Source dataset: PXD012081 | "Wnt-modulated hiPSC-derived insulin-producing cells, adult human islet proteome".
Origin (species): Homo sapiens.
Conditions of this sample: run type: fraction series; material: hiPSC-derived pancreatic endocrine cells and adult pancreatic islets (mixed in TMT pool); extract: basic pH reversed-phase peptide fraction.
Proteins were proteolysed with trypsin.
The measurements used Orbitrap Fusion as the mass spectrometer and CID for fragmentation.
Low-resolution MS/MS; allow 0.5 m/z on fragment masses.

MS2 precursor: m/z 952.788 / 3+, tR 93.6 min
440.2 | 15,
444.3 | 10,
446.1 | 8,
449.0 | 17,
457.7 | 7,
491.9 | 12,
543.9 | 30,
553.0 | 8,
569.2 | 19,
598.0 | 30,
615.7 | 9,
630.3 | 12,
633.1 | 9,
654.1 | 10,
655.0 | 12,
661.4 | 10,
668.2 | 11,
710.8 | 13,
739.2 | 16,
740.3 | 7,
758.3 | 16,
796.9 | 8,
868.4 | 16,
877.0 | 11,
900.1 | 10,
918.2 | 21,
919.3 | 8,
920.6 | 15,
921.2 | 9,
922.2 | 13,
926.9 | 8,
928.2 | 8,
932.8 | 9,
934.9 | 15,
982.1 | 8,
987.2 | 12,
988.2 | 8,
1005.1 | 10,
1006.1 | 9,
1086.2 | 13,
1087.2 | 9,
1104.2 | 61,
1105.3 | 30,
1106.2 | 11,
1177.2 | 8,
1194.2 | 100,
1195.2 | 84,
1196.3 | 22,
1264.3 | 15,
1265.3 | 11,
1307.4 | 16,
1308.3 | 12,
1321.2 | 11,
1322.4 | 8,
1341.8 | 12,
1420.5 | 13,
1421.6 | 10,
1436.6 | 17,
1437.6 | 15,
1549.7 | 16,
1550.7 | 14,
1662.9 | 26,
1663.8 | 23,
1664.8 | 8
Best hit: (+229.16)-TIGEQC(+57.02)SVC(+57.02)GVELPDNEAVEQHR
Match probability: 99%
Alternative assignments: nothing close
Modifications: a TMT 6/10/11-plex tag on the N-terminus, carbamidomethylation on C6 and carbamidomethylation on C9; Chemical formula: C114[13C]4H191N34[15N]O43S2; Bond coverage: 16 of 22; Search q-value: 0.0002; Source protein: Zinc finger and BTB domain-containing protein 16 (ZBTB16, Q05516); Protein positions: 401-423
Peak identities: y3 440.2, b2 444.3, y8^2 491.9, y4 569.2, b4 630.3, y11^2 654.1, y5 668.2, b11^2 710.8, y6 739.2, b5 758.3, y14^2 796.9, y7 868.4, y15^2 877.0, y16^2 926.9, y8 982.1, b8 1104.2, b8 iso1 1105.3, y10-NH3 1177.2, y10 1194.2, y10 iso1 1195.2, b9 or b21-H2O^2 1264.3, y11 1307.4, y11 iso1 1308.3, b22^2 1341.8, b11 1420.5, b11 iso1 1421.6, y12 1436.6, y12 iso1 1437.6, b12 1549.7, b12 iso1 1550.7, b13 1662.9, b13 iso1 1663.8